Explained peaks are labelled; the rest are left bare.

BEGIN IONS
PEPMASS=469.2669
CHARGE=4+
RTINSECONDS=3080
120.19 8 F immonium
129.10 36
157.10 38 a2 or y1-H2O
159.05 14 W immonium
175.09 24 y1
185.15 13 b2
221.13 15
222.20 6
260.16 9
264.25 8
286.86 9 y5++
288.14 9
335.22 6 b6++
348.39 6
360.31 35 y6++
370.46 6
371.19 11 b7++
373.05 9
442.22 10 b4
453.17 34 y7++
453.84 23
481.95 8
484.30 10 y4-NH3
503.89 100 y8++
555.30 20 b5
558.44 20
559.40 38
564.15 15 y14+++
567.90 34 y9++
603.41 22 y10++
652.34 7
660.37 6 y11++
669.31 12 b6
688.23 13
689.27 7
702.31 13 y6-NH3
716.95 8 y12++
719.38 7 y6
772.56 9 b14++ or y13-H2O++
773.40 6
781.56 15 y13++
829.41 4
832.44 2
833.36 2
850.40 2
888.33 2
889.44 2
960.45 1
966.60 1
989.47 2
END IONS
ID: ALKELNAQTWFAGLRR
Chance of being right: 0.99
Elemental formula: C85H136N26O22; Monoisotopic mass: 1873.0323 Da; Error: +3.3 ppm; Backbone bonds with an ion: 11 of 15; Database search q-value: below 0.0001; Precursor neutral mass: 1873.038 Da

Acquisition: Enzyme: trypsin. Recorded with HCD fragmentation (instrument: Orbitrap Fusion). Expect fragment mass errors of up to 0.5 m/z.